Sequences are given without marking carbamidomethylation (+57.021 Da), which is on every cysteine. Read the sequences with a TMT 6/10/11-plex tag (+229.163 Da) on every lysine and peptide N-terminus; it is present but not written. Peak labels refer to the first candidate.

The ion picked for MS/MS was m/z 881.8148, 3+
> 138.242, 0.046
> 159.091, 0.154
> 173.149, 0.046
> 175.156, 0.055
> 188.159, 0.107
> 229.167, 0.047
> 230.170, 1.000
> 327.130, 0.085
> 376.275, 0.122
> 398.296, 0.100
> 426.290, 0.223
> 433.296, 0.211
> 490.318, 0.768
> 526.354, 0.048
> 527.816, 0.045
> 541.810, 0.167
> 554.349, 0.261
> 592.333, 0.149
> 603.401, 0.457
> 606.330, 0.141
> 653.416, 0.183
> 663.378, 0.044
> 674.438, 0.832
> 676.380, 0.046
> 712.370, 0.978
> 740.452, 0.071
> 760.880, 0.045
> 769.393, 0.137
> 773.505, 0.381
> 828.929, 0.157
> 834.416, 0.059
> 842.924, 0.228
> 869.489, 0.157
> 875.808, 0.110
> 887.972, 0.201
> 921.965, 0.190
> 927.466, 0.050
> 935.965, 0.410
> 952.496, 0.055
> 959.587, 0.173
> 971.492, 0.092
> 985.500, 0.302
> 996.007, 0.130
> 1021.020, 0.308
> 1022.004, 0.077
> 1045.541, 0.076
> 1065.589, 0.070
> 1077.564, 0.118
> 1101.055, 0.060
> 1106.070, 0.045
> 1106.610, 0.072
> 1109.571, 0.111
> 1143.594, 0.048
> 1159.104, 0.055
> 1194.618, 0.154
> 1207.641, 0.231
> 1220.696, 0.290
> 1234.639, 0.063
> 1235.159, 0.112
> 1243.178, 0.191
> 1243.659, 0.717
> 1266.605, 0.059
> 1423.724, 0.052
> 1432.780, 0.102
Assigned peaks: [(376.275, "y1"), (433.296, "y2"), (490.318, "y3"), (603.401, "y4"), (674.438, "y5"), (773.505, "y6"), (959.587, "y7"), (1220.696, "y9"), (1432.780, "y11"), (887.972, "y14++"), (952.496, "y15++"), (996.007, "y16++"), (1045.541, "y17++"), (1109.571, "y18++"), (1159.104, "y19++"), (426.290, "b2"), (554.349, "b3"), (653.416, "b4"), (740.452, "b5"), (869.489, "b6"), (541.810, "b8++"), (606.330, "b9++"), (1423.724, "b11"), (712.370, "b11++"), (769.393, "b12++"), (842.924, "b13++"), (935.965, "b14++"), (985.500, "b15++"), (1021.020, "b16++"), (1077.564, "b17++"), (1106.070, "b18++"), (1101.055, "y18-NH3++"), (1065.589, "b8-NH3"), (1194.618, "b9-NH3"), (760.880, "b12-NH3++"), (834.416, "b13-NH3++"), (398.296, "a2"), (526.354, "a3"), (875.808, "prec-H2O+++"), (327.130, "internal PDN"), (159.091, "imm(W)"), (230.170, "cleaved tag")]
First choice: PVQVSEGREPDNFWVALGGK
Estimated probability: 99%
Chemical formula: C114[13C]8H189N29[15N]2O34; Calculated mass: 2642.4222 Da; Error: +0.1 ppm; Matched intensity: 78%; Bond coverage: 17 of 19; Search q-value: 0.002; Residues the ladder does not order: G7-R8, P10-D11

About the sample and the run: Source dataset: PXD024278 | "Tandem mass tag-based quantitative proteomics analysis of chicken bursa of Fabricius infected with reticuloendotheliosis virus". Sampled organism(s): Gallus gallus. Recorded for this sample: strain: specific-pathogen-free chicken; material: bursa of Fabricius; fraction: 5. The enzyme used for digestion was trypsin. MS/MS on Q Exactive Plus, fragmentation by HCD.